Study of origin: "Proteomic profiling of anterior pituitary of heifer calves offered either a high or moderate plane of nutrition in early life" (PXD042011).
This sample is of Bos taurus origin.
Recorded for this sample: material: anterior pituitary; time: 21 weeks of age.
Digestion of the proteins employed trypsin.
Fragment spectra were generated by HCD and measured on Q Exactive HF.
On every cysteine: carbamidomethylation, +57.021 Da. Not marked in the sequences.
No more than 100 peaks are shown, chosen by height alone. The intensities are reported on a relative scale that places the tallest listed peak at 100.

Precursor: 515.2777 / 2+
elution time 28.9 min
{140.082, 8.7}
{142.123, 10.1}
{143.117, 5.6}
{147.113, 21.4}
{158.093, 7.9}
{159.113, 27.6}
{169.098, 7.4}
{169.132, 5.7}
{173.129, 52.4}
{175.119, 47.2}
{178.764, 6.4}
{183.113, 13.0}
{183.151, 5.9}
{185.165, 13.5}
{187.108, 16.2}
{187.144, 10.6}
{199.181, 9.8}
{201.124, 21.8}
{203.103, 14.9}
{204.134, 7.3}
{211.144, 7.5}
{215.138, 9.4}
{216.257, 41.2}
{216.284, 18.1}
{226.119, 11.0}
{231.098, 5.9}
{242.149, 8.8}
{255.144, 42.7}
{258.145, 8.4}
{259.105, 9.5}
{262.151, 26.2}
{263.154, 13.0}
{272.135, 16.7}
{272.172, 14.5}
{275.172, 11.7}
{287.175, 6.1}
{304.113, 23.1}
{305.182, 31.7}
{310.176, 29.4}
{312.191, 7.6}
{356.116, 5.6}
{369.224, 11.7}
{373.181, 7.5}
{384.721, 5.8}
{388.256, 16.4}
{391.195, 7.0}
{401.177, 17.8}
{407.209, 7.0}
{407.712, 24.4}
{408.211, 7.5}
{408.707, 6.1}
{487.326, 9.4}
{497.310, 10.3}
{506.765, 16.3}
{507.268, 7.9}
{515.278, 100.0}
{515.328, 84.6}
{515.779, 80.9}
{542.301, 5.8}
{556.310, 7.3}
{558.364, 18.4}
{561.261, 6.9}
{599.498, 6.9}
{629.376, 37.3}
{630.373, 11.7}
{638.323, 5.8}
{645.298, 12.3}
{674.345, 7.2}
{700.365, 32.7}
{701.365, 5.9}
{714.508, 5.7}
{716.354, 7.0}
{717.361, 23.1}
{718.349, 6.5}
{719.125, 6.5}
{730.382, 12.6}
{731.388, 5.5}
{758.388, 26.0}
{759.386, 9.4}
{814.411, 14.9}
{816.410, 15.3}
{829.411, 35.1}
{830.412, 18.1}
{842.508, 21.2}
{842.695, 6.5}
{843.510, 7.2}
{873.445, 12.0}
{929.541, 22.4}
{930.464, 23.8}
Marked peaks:
175.119: y1
272.172: y2
629.376: y5
873.445: y7
272.135: b2
401.177: b3
645.298: b5
758.388: b6
158.093: y1-17
255.144: y2-17
373.181: a3
506.765: precursor-17^2+
515.278: precursor^2+
507.268: precursor-17^2+ iso1
515.779: precursor^2+ iso1
630.373: y5 iso1
759.386: b6 iso1
Peptide call: RDEPFLPR
Estimated confidence: 0.99
Alternative assignments: none in contention
Mods: none | Theoretical neutral mass: 1028.5403 Da | Intensity explained: 31% | Cleavages seen: 6 of 7 | Source protein: Rho GTPase-activating protein 36 (ARHGAP36, A7MB27) | Position in protein: 153-160 | Protein's organism: Bos taurus | Neutral mass: 1028.541 Da | Order not fixed by the main ion series: P4-F5